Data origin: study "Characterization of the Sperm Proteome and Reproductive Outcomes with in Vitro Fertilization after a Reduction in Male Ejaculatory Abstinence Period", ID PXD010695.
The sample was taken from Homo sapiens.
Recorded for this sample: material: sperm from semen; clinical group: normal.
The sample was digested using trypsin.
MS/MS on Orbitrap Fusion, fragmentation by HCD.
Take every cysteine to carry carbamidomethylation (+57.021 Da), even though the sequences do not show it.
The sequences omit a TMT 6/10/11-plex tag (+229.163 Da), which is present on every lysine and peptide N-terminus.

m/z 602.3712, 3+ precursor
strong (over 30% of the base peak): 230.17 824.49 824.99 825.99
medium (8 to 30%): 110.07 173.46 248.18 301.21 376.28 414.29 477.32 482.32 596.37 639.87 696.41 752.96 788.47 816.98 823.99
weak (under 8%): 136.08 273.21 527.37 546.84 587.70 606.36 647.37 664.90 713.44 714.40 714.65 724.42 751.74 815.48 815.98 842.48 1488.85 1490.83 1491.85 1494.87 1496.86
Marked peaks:
y1 +K: 376.28
y2 +T: 477.32
y3 +E: 606.36
y4^2+ +K: 482.32
y5^2+ +E: 546.84
y7^2+ +GE: 639.87
y8^2+ +I: 696.41
y9^2+ +L: 752.96
b1 +A: 301.21
b2 +L: 414.29
b3 +I: 527.37
b5 +GE: 713.44
b6 +E: 842.48
b8^2+ +KE: 664.90
a1: 273.21
precursor-H2O^3+: 596.37
tag ion: 230.17
Suggested sequence: ALIGEEKETK (prob. 99%)
Modifications: only the fixed ones
Formula: C72[13C]12H144N15[15N]3O24
Calculated monoisotopic mass: 1804.0914 Da
Mass error: +0.2 ppm
Share of listed intensity explained: 31%
Protein: A-kinase anchor protein 4 (AKAP4, Q5JQC9)
Measured neutral mass: 1804.092 Da